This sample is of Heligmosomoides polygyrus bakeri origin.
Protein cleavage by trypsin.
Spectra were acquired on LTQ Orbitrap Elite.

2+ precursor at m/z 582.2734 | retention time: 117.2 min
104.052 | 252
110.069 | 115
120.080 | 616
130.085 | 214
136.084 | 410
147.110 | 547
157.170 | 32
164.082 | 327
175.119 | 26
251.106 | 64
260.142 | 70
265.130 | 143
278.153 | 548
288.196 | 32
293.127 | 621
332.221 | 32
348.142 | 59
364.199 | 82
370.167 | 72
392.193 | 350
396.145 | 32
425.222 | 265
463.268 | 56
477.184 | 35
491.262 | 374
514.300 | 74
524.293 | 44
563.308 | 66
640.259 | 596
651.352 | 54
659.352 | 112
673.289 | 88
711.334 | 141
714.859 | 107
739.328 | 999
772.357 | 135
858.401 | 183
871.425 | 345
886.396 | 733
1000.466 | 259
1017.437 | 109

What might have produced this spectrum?
1. (+26.02)-HEVVC(+45.99)VFMK, probability 90%

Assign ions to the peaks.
[(147.110, "y1"), (278.153, "y2"), (425.222, "y3"), (524.293, "y4"), (673.289, "y5"), (772.357, "y6"), (871.425, "y7"), (1000.466, "y8"), (164.082, "b1"), (293.127, "b2"), (392.193, "b3"), (491.262, "b4"), (640.259, "b5"), (739.328, "b6"), (370.167, "b6 2+"), (886.396, "b7"), (1017.437, "b8"), (130.085, "y1-NH3"), (260.142, "y2-H2O"), (265.130, "a2"), (364.199, "a3"), (463.268, "a4"), (711.334, "a6"), (858.401, "a7"), (348.142, "internal VVC(+45.99)"), (396.145, "internal C(+45.99)VF"), (477.184, "internal EVVC(+45.99)"), (104.052, "imm M"), (120.080, "imm F")]

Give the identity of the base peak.
Identity of m/z 739.328: b6 - the first 6 residues (HEVVCV), charge 1+.